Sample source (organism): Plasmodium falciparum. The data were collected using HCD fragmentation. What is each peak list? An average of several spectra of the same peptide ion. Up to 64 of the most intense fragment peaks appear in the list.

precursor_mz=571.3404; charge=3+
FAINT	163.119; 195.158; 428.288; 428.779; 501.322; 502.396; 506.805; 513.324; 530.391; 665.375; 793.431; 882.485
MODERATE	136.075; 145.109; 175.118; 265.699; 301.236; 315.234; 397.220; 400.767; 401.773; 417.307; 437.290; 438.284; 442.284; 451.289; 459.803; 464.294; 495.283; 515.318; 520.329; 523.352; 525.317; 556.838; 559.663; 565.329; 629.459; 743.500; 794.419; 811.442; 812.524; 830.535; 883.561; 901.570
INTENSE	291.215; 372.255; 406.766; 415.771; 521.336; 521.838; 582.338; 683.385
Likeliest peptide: [+144.1021]-K[+144.1021]IVNSAQTGSFK[+144.1021] [0.99]
Mods: an iTRAQ 4-plex tag on the N-terminus, an iTRAQ 4-plex tag on K1 and an iTRAQ 4-plex tag on K12; Theoretical neutral mass: 1710.9994 Da; Explained intensity: 62%
Peak assignments: y1 (291.215), y2 (438.284), y3 (525.317), y4 (582.338), y5 (683.385), y6 (811.442), y7 (882.485), b1 (417.307), b2 (530.391), b2++ (265.699), b3 (629.459), b3++ (315.234), b4 (743.500), b4++ (372.255), b5 (830.535), b5++ (415.771), b6 (901.570), b6++ (451.289), b7++ (515.318), y5-H2O (665.375), y6-H2O (793.431), y6-NH3 (794.419), y6-H2O++ (397.220), b5-H2O (812.524), b5-H2O++ (406.766), b6-H2O (883.561), b6-H2O++ (442.284), b7-NH3++ (506.805), b8-H2O++ (556.838), a2 (502.396), cleaved tag (145.109)